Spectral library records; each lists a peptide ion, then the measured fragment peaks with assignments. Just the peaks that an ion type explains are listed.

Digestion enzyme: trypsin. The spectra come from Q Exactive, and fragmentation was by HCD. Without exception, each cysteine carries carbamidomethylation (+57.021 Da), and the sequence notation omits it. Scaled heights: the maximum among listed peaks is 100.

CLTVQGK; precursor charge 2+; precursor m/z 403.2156
[72.082, 24.9] (imm(V)) | [74.061, 7.5] (imm(T)) | [84.045, 9.6] (imm(Q-NH3)) | [84.081, 21.6] (imm(K-NH3)) | [86.097, 74.3] (imm(L/I)) |
[101.071, 10.9] (imm(Q)) | [129.102, 33.3] (y(1)-H2O) | [130.086, 10.6] (y(1)-NH3) | [133.043, 27.8] (a(1)) | [147.113, 17.9] (y(1)) |
[186.124, 6.9] (y(2)-H2O) | [204.134, 34.1] (y(2)) | [216.134, 11.9] (y(4)++) | [246.127, 100.0] (a(2)) | [258.143, 1.7] (y(5)-NH3++) |
[274.122, 14.7] (b(2)) | [314.182, 9.0] (y(3)-H2O) | [315.164, 13.8] (y(3)-NH3) | [329.180, 2.7] (int TVQ) | [332.192, 25.1] (y(3)) |
[357.158, 3.1] (b(3)-H2O) | [375.169, 5.7] (b(3)) | [394.211, 15.9] (prec-H2O++) | [431.263, 12.7] (y(4)) | [532.309, 55.7] (y(5)) |
[645.390, 5.5] (y(6))
How sure: 99%

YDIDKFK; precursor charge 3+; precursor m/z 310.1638
[84.081, 22.1] (imm(K-NH3)) | [86.097, 85.2] (imm(L/I)) | [88.040, 11.4] (imm(D)) | [120.081, 21.9] (imm(F)) | [129.102, 18.9] (y(1)-H2O) |
[130.086, 7.4] (y(1)-NH3) | [136.076, 100.0] (imm(Y)) | [147.113, 12.0] (y(1)) | [251.102, 3.4] (a(2)) | [269.155, 2.7] (y(4)++) |
[276.170, 2.5] (y(2)-H2O) | [279.097, 2.2] (b(2)) | [294.181, 11.8] (y(2)) | [325.697, 8.6] (y(5)++) | [374.204, 1.9] (y(6)-H2O++) |
[374.701, 2.4] (y(6)-NH3++) | [383.211, 14.2] (y(6)++) | [391.197, 4.2] (int DKF) | [422.276, 4.9] (y(3)) | [519.293, 2.8] (y(4)-H2O) |
[520.281, 2.2] (y(4)-NH3) | [537.302, 27.4] (y(4))
How sure: 99%

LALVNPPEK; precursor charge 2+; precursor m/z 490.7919
[70.066, 23.8] (imm(P)) | [72.082, 26.5] (imm(V)) | [84.045, 3.8] (imm(E-H2O)) | [84.081, 4.9] (imm(K-NH3)) | [86.097, 100.0] (imm(L/I)) |
[87.056, 5.3] (imm(N)) | [129.102, 9.8] (y(1)-H2O) | [147.112, 2.7] (y(1)) | [157.134, 28.1] (a(2)) | [185.128, 28.8] (b(2)) |
[185.164, 9.9] (int LV-CO) | [213.159, 5.8] (int LV) | [258.145, 1.4] (y(2)-H2O) | [298.213, 6.0] (b(3)) | [373.207, 2.9] (y(3)) |
[470.260, 29.1] (y(4)) | [567.279, 2.6] (y(5)-NH3) | [584.303, 17.1] (y(5)) | [683.370, 12.4] (y(6)) | [796.456, 18.9] (y(7)) |
[867.494, 10.0] (y(8))
How sure: 99%

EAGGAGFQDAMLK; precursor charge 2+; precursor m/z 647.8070
[101.071, 40.6] (imm(Q)) | [102.055, 24.4] (a(1)) | [120.081, 58.3] (imm(F)) | [129.102, 63.8] (y(1)-H2O) | [130.086, 30.2] (y(1)-NH3) |
[147.113, 67.4] (y(1)) | [173.092, 46.7] (a(2)) | [183.076, 38.6] (b(2)-H2O) | [186.087, 17.3] (int AGG) | [201.087, 33.5] (b(2)) |
[240.098, 12.2] (b(3)-H2O) | [260.197, 34.9] (y(2)) | [297.119, 78.7] (b(4)-H2O) | [368.156, 32.0] (b(5)-H2O) | [391.238, 13.7] (y(3)) |
[425.177, 25.8] (b(6)-H2O) | [462.277, 14.7] (y(4)) | [577.302, 22.3] (y(5)) | [688.336, 13.5] (y(6)-NH3) | [705.363, 36.0] (y(6)) |
[852.430, 27.5] (y(7)) | [909.449, 100.0] (y(8)) | [980.491, 21.4] (y(9)) | [1094.531, 32.5] (y(11))
How sure: 99%

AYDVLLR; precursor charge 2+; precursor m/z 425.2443
[72.082, 26.0] (imm(V)) | [86.097, 41.1] (imm(L/I)) | [88.040, 1.6] (imm(D)) | [112.087, 1.5] (imm(R-NH3)) | [136.076, 88.6] (imm(Y)) |
[158.093, 1.9] (y(1)-NH3) | [175.119, 30.3] (y(1)) | [187.107, 4.0] (int DV-CO) | [207.113, 100.0] (a(2)) | [213.160, 1.6] (int VL) |
[215.102, 1.6] (int DV) | [235.107, 17.8] (b(2)) | [251.102, 2.0] (int YD-CO) | [271.176, 6.2] (y(2)-NH3) | [279.096, 5.9] (int YD) |
[288.203, 9.5] (y(2)) | [328.188, 3.3] (int DVL) | [350.134, 12.5] (b(3)) | [384.261, 1.4] (y(3)-NH3) | [401.287, 17.8] (y(3)) |
[500.355, 26.8] (y(4)) | [615.382, 76.7] (y(5)) | [778.440, 3.6] (y(6))
How sure: 99%

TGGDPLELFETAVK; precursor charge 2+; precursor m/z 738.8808
[120.081, 9.4] (imm(F)) | [129.102, 7.4] (y(1)-H2O) | [130.086, 6.9] (y(1)-NH3) | [131.081, 12.9] (a(2)) | [141.066, 2.8] (b(2)-H2O) |
[143.118, 4.1] (int AV-CO) | [147.112, 16.5] (y(1)) | [159.076, 51.6] (b(2)) | [171.112, 3.2] (int AV) | [173.055, 2.5] (int GD) |
[183.149, 25.8] (int PL-CO) | [185.091, 3.2] (int DP-CO) | [198.087, 6.2] (b(3)-H2O) | [211.144, 18.1] (int PL) | [213.086, 3.1] (int DP) |
[216.097, 33.8] (b(3)) | [228.170, 2.6] (y(2)-H2O) | [230.077, 13.4] (int GGD) | [243.133, 3.4] (int LE) | [246.181, 8.9] (y(2)) |
[270.108, 3.3] (int GDP) | [313.114, 10.9] (b(4)-H2O) | [317.218, 7.9] (y(3)) | [326.170, 3.7] (int DPL) | [331.124, 89.8] (b(4)) |
[340.186, 21.9] (int PLE) | [383.194, 2.2] (int GDPL) | [410.165, 4.4] (b(5)-H2O) | [418.265, 15.7] (y(4)) | [428.175, 7.8] (b(5)) |
[449.202, 2.0] (int FETA) | [453.269, 9.4] (int PLEL) | [455.214, 2.8] (int DPLE) | [523.250, 4.6] (b(6)-H2O) | [529.300, 2.1] (y(5)-H2O) |
[541.260, 14.9] (b(6)) | [547.307, 15.2] (y(5)) | [564.815, 4.7] (y(10)-H2O++) | [573.823, 90.5] (y(10)++) | [600.338, 3.6] (int PLELF) |
[631.332, 3.5] (y(11)++) | [652.294, 5.5] (b(7)-H2O) | [670.303, 13.0] (b(7)) | [694.376, 43.2] (y(6)) | [729.376, 4.3] (int PLELFE) |
[729.881, 4.9] (prec-H2O++) | [765.371, 3.4] (b(8)-H2O) | [783.387, 7.5] (b(8)) | [807.459, 49.6] (y(7)) | [918.491, 6.3] (y(8)-H2O) |
[936.501, 56.3] (y(8)) | [1049.585, 23.8] (y(9)) | [1128.632, 3.5] (y(10)-H2O) | [1146.638, 100.0] (y(10)) | [1261.658, 6.1] (y(11)) |
[1318.687, 7.6] (y(12)) | [1375.707, 3.9] (y(13))
How sure: 99%